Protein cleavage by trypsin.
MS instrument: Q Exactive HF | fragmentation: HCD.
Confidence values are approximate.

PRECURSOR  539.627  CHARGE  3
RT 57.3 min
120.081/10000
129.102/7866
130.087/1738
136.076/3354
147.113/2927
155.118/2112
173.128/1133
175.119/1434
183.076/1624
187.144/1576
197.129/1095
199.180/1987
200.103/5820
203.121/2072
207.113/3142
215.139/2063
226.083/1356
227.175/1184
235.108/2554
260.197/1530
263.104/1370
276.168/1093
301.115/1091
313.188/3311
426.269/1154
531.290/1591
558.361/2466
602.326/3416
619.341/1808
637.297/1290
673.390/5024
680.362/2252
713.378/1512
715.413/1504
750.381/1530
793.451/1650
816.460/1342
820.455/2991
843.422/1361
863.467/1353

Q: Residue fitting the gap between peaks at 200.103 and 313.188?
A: It works out to 113.085, which fits leucine or isoleucine (L/I) (residue mass 113.084).

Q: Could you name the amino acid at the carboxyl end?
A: K, that is, lysine.

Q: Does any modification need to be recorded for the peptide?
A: No modification to report.

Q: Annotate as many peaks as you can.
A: y1 +K at 147.113; y2 +L at 260.197; y3²⁺ +L at 187.144; y5 +GQ at 558.361; y6 +D at 673.390; y7 +F at 820.455; b2 +AQ at 200.103; b3 +I at 313.188; b4 +L at 426.269; y1-H2O at 129.102; y1-NH3 at 130.087; b2-NH3 at 183.076; IL-CO internal at 199.180; IL internal at 227.175; FD-CO internal at 235.108; FD internal at 263.104; DGQ internal at 301.115; F immonium at 120.081

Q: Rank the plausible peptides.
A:
1. AQILENQFDGQLLK | very high